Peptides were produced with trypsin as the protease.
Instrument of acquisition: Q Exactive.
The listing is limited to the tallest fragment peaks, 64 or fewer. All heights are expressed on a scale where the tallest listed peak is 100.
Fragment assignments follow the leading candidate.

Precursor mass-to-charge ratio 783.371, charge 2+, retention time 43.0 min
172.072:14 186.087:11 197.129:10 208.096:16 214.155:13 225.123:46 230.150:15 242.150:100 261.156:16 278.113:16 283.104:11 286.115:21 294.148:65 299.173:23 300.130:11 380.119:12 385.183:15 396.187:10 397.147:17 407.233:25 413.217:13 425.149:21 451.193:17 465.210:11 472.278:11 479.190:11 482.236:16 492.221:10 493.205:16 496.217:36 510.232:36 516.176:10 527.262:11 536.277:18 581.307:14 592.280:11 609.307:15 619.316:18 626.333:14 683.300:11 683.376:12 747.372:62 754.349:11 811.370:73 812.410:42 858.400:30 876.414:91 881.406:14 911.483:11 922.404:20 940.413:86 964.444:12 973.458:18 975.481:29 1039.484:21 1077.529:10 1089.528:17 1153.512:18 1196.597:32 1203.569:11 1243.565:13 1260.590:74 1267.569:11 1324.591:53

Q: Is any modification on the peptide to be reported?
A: Yes. To be listed: oxidation on M10 and oxidation on M13.

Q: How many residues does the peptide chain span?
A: It contains 14 residues.

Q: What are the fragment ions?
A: y2 (294.148), y3 (407.233), y4 (536.277), y6 (754.349), y7 (811.370), y8 (940.413), y9 (1039.484), y10 (1153.512), y11 (1267.569), y12 (1324.591), b2 (242.150), b3 (299.173), b4 (413.217), b5 (527.262), b6 (626.333), y2-64 (230.150), y4-64 (472.278), y5-64 (619.316), y7-64 (747.372), y8-64 (876.414), y8-18 (922.404), y9-64 (975.481), y10-64 (1089.528), y11-64 (1203.569), y12-64 (1260.590), b2-17 (225.123), b4-17 (396.187), b5-17 (510.232), b6-17 (609.307), a2 (214.155), GN internal (172.072), QG internal (186.087), GNN internal (286.115), QGN internal (300.130), GNNV internal (385.183)

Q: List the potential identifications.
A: LQGNNVEGAM[+15.9949]ELM[+15.9949]K
Confidence in the match: 0.99

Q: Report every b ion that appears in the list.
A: b2, b3, b4, b5 and b6.

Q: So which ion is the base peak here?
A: At m/z 242.150: b2, corresponding to the first 2 residues (LQ), charge 1+.

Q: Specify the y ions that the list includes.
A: y2, y3, y4, y6, y7, y8, y9, y10, y11 and y12.